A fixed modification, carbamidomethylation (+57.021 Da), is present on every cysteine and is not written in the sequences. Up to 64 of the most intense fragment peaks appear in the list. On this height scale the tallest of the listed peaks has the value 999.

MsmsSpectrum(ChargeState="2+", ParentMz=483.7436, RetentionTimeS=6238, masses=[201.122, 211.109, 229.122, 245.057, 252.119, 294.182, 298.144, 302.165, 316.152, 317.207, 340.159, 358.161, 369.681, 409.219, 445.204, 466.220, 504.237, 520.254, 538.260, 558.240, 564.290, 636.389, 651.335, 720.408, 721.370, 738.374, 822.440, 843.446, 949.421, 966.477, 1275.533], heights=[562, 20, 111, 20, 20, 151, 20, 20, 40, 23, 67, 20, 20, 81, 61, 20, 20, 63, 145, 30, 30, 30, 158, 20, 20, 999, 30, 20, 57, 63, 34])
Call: DLSLEDFK
Posterior probability: 95%
Other contenders: nothing close
Molecular formula: C43H67N9O16
Theoretical neutral mass: 965.4706 Da
Matched intensity: 78%
Bond coverage: 4 of 7
Neutral mass: 965.473 Da
Order taken from the database: D1-L2, E5-D6, F7-K8
Fragment ions: a(2) = 201.122 | b(2)-H2O = 211.109 | b(2) = 229.122 | y(2) = 294.182 | b(3)-H2O = 298.144 | b(3) = 316.152 | int LED = 358.161 | y(6) 2+ = 369.681 | y(4)-H2O = 520.254 | y(4) = 538.260 | y(5) = 651.335 | y(6) = 738.374

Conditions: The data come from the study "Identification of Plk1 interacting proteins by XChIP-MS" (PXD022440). Organism(s): Xenopus laevis. Sample conditions: material: chromatin immunoprecipitate from sperm nuclei replicated in egg extract; extract: formaldehyde cross-linked chromatin immunoprecipitation, in-gel tryptic digest. Enzymatic digestion was performed using trypsin. Source instrument: TripleTOF 4600.